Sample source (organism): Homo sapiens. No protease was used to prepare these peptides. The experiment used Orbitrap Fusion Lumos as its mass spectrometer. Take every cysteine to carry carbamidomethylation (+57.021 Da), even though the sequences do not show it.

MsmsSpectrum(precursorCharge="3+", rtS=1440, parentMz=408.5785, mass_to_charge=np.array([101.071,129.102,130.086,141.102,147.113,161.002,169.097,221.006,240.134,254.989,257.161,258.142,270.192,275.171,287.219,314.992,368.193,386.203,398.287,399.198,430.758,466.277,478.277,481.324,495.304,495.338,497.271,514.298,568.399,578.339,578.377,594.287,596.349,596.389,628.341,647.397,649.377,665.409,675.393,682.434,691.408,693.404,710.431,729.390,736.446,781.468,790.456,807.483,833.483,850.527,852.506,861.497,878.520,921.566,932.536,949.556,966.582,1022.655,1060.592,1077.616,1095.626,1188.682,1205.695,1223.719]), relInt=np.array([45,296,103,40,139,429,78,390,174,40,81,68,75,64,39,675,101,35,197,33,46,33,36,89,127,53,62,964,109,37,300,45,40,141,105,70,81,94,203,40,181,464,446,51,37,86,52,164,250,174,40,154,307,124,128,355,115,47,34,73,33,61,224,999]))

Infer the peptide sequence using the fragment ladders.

Converting the precursor at m/z 408.5785 (3+) to neutral mass gives 1222.714 Da.

y ladder (C-terminus first), start = water + proton (19.018):
y1 147.113: +128.095 = K
y2 275.171: +128.058 = Q
y ion 514.298: +239.127 = a gap, not read here
y ion 628.341: +114.043 = N
y ion 729.390: +101.049 = T
MH+ exceeds the last y ion by 494.33, corresponding to a gap, not read here

With a proton (1.007) as the starting point, the b ladder from the N-terminus reads:
b2 270.192: +269.185 = a gap (could be L/I + R, in either order)
b3 398.287: +128.095 = K
b4 495.338: +97.051 = P
b5 596.389: +101.051 = T
b6 710.431: +114.042 = N
b7 807.483: +97.052 = P
b8 878.520: +71.037 = A
b9 949.556: +71.036 = A
b10 1077.616: +128.060 = Q
The gap from the last b ion to the whole peptide (MH+, less water) is 128.09, which corresponds to K

Together the steps give [269.185 Da]KPTNPAAQK, with each open stretch written as its mass.

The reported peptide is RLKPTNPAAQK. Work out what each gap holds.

269.185 Da is RL, whose residues add up to 269.185.
Total: 1222.715 Da calculated, 1222.714 Da from the precursor.

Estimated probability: 99%
Peak annotations:
101.071: immonium Q
129.102: y1-H2O
130.086: y1-NH3
141.102: PA-CO internal
147.113: y1
169.097: PA internal
240.134: PAA internal
257.161: y2-H2O
258.142: y2-NH3
270.192: b2
275.171: y2
368.193: PAAQ internal
398.287: b3
430.758: b8-H2O++
466.277: b9-H2O++
495.338: b4
497.271: y5-NH3
514.298: y5
578.377: b5-H2O
596.389: b5
628.341: y6
682.434: a6
693.404: b6-NH3
710.431: b6
729.390: y7
790.456: b7-NH3
807.483: b7
850.527: a8
861.497: b8-NH3
878.520: b8
921.566: a9
932.536: b9-NH3
949.556: b9
1060.592: b10-NH3
1077.616: b10
1223.719: parent